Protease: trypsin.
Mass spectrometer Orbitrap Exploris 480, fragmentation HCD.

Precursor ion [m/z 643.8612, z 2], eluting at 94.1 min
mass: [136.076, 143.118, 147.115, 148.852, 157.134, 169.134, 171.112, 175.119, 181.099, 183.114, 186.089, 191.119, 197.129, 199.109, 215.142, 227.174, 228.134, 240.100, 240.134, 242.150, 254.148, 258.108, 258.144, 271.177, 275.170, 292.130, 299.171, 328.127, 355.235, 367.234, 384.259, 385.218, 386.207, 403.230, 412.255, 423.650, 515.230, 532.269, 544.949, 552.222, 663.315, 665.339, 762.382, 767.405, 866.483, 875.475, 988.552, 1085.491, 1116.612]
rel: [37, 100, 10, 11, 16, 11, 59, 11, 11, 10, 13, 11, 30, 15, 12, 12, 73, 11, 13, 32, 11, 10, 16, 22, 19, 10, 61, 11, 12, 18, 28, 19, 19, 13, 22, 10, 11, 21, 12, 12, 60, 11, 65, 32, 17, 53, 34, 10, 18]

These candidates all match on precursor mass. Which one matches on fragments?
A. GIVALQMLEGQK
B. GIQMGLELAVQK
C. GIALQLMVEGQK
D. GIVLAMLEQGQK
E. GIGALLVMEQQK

E, peptide GIGALLVMEQQK.

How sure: 0.99
Fragment assignments:
m/z 147.12: y1
m/z 275.17: y2
m/z 403.23: y3
m/z 532.27: y4
m/z 663.32: y5
m/z 762.38: y6
m/z 875.48: y7
m/z 988.55: y8
m/z 1116.61: y10
m/z 171.11: b2
m/z 228.13: b3
m/z 299.17: b4
m/z 412.26: b5
m/z 258.14: y2-NH3
m/z 385.22: y3-H2O
m/z 386.21: y3-NH3
m/z 866.48: b9-H2O
m/z 143.12: a2
m/z 271.18: a4
m/z 384.26: a5
m/z 227.17: int(LL)
m/z 242.15: int(IGA)
m/z 258.11: int(EQ)
m/z 355.24: int(IGAL)